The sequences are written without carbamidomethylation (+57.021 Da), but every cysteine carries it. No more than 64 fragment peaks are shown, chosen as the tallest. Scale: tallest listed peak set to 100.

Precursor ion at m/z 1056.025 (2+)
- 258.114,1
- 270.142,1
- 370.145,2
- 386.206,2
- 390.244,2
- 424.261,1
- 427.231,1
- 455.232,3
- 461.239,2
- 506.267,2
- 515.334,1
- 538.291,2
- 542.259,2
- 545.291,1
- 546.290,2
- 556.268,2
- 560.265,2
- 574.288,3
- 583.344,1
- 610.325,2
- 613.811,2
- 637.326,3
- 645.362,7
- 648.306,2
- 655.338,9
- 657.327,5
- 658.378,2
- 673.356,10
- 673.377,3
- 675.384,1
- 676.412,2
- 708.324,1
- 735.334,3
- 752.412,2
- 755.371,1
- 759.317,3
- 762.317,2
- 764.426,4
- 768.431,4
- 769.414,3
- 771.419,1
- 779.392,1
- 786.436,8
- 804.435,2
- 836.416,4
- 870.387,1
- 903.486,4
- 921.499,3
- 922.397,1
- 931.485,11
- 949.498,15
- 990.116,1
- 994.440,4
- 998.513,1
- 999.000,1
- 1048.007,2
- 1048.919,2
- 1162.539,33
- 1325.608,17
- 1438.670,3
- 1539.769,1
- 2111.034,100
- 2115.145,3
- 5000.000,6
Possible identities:
- IGQSSTVLYPATGTSEDWAK 90%
Modified residues: none
Theoretical neutral mass: 2110.0219 Da
Intensity explained: 73%
Backbone bonds with an ion: 8 of 19
Stretches of unproven order: I1-S4, S5-T6, P10-A11, T12-T14, E16-K20
Peak annotations: {"386.21": "b4+", "455.23": "b5-H2O+", "546.29": "a6+", "556.27": "b6-H2O+", "574.29": "b6+", "645.36": "a7+", "648.31": "y5+", "655.34": "b7-H2O+", "673.36": "b7+", "735.33": "y6+", "768.43": "b8-H2O+", "769.41": "b8-NH3+", "786.44": "b8+", "931.49": "b9-H2O+", "949.50": "b9+", "994.44": "y9+", "1162.54": "y11+", "1325.61": "y12+", "1438.67": "y13+", "2111.03": "p+"}

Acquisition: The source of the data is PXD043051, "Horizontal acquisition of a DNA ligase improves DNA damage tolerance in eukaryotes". Sample from Adineta vaga. Sample conditions: material: whole animal soluble protein extract. The proteins underwent trypsin digestion. The peptides were measured on timsTOF Pro.